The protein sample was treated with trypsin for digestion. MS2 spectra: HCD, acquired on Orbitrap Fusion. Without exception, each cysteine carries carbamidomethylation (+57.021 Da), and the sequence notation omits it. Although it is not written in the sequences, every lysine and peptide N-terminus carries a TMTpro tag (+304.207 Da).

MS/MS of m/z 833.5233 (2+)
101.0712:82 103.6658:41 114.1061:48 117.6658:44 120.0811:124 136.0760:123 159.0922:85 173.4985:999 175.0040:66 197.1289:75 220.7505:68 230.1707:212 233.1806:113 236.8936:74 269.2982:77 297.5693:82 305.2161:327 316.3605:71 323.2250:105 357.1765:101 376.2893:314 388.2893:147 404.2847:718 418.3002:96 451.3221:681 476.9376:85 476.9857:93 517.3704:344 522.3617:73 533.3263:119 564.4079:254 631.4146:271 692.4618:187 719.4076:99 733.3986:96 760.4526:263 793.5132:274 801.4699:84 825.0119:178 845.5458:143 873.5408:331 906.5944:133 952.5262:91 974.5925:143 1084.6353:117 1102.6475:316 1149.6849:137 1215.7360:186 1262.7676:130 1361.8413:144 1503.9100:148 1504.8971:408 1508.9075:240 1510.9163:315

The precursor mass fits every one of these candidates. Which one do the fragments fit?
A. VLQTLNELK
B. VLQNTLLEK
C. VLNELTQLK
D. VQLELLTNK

Candidate C: VLNELTQLK.

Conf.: secure
Peaks accounted for: 451.3221: y1 | 564.4079: y2 | 692.4618: y3 | 793.5132: y4 | 906.5944: y5 | 1149.6849: y7 | 1262.7676: y8 | 404.2847: b1 | 517.3704: b2 | 631.4146: b3 | 760.4526: b4 | 873.5408: b5 | 974.5925: b6 | 1102.6475: b7 | 1215.7360: b8 | 1084.6353: b7-H2O | 376.2893: a1 | 845.5458: a5 | 825.0119: precursor-NH3++ | 357.1765: internal LNE | 101.0712: Q immonium | 305.2161: intact tag